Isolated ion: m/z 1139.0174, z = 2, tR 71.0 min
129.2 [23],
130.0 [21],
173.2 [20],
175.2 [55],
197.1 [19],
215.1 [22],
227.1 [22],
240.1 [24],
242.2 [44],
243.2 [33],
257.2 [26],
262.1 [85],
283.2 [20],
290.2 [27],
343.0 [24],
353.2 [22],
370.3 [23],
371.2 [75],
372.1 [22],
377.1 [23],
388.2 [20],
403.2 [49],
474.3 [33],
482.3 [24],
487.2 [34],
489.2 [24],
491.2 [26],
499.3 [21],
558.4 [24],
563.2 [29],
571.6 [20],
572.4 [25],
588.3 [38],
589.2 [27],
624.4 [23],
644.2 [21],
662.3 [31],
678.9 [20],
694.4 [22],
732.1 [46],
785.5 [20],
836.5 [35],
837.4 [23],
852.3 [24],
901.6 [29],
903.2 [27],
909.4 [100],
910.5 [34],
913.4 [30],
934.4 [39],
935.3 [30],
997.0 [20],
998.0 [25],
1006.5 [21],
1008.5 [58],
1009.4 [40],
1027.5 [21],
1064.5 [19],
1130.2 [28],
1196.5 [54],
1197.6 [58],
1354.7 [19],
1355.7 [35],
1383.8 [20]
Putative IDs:
1) AGLEQYC[Carbamidomethyl]TGTGMVGTYNAIDR: near certain
PTMs: carbamidomethylation on C7
Calculated monoisotopic mass: 2276.0202 Da
Share of listed intensity explained: 42%
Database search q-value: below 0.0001
Source protein: NADP-dependent alcohol dehydrogenase C 1 (adhc1, P0CH36)
Precursor neutral mass: 2276.020 Da
Order not fixed by the main ion series: A1-G2, C7-T8, G9-T10, G11-M12, T15-Y16
Ions assigned: y8 at 909.4; b4 at 371.2; y9 at 1008.5; y1 at 175.2; y11 at 1196.5; y3 at 403.2; b3 at 242.2; y9 13C at 1009.4; y5 at 588.3; y8 13C at 910.5; y4 at 474.3; b6 at 662.3; parent-H2O^2 at 1130.2; y2 at 290.2; y7 at 852.3; b2 at 129.2; b4 13C at 372.1; b4-H2O at 353.2; b5 at 499.3; b6-H2O at 644.2; b10-NH3 at 1064.5; y13 at 1354.7

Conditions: The sample originates from Mycolicibacterium smegmatis. Sample details: material: whole cells; medium: Middlebrook 7H9; time: mid-exponential phase (OD600 0.8); genotype: nagA deletion mutant. Peptides were produced with trypsin as the protease. These spectra were measured on Orbitrap Fusion. Fragments were measured at unit resolution, so match them within 0.5 m/z.